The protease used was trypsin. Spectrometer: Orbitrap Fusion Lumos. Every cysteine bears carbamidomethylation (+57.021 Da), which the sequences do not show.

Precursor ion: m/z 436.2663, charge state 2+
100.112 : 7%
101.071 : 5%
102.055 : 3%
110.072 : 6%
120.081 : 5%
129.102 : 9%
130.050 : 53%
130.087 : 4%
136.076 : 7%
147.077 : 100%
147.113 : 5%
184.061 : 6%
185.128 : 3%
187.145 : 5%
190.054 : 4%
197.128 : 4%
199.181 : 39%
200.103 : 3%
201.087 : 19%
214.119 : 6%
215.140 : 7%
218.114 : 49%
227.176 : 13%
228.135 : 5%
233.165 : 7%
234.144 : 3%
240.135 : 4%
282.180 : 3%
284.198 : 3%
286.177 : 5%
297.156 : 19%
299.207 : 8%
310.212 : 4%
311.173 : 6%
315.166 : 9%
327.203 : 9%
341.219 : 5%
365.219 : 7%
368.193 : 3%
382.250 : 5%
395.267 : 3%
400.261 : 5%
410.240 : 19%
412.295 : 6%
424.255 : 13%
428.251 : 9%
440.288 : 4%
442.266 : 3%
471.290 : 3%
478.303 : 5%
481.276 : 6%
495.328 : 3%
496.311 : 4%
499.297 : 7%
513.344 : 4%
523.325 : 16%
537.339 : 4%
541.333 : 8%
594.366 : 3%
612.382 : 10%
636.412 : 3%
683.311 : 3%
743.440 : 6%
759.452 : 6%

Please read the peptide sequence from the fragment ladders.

Precursor (2+) at m/z 436.2663: neutral mass 870.518 Da.

b series | from N-terminus | start H+ (1.007):
b2 227.176: +226.169 = tentatively L/I + L/I
b3 284.198: +57.022 = G
b4 341.219: +57.021 = G
b5 440.288: +99.069 = V
b6 541.333: +101.045 = T
Going from the last b ion to the whole peptide (MH+ minus water): 312.18 = an unassigned stretch

Partial sequence: [226.169 Da]GGVT[312.18 Da].

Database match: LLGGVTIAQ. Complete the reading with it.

The gap of 226.169 is LL, calculated 226.168.
The gap of 312.18 is IAQ, calculated 312.180.
Calculated mass 870.517 Da; observed 870.518 Da.

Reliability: 99%
Fragment assignments:
y1+	147.077
y2+	218.114
b2+	227.176
b3+	284.198
b4+	341.219
b5+	440.288
b6+	541.333
y1-NH3+	130.050
y2-H2O+	200.103
y2-NH3+	201.087
b6-H2O+	523.325
b7-H2O+	636.412
a2+	199.181
a5+	412.295
a6+	513.344
internal IA	185.128
internal TI-CO	187.145
internal TI-H2O	197.128
internal GGV	214.119
internal TI	215.140
internal LGG	228.135
internal TIA	286.177
internal GGVT	315.166
internal LGGV	327.203
Q immonium	101.071